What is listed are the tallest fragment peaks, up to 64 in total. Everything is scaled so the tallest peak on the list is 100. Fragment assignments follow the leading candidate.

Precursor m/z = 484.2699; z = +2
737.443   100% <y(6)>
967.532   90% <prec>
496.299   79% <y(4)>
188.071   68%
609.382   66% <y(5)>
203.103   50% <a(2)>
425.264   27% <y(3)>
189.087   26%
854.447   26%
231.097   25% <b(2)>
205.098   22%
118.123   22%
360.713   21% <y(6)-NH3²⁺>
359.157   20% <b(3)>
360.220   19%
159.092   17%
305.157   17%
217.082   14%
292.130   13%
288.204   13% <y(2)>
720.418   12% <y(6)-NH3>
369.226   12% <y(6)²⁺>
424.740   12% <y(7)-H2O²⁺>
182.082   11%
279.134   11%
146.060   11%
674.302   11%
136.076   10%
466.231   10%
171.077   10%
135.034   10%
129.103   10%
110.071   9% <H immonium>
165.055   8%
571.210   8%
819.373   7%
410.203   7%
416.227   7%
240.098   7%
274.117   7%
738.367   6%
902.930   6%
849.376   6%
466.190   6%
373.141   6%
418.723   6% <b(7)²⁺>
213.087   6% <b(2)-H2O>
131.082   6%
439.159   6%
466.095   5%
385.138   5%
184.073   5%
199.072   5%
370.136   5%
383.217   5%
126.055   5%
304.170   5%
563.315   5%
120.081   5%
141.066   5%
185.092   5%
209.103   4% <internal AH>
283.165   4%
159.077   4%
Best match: TEQLAHRL 99%
PTMs: none | Monoisotopic mass: 966.5247 Da | Error: +0.6 ppm | Share of listed intensity explained: 53% | Bond coverage: 6 of 7 | Protein: Protein prune homolog 2 (PRUNE2, Q8WUY3) | Location: 161-168 | Taxon: Homo sapiens | Residues whose order the peaks leave open: T1-E2

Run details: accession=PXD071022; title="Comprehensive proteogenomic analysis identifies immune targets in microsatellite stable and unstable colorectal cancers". The analysed material came from Homo sapiens. The sample: material: primary tumor tissue (large intestine); clinical group: colorectal adenocarcinoma; extract: HLA class I peptides (W6/32 immunoprecipitation). No protease digestion was performed before the peptides were measured. Instrument | Orbitrap Ascend.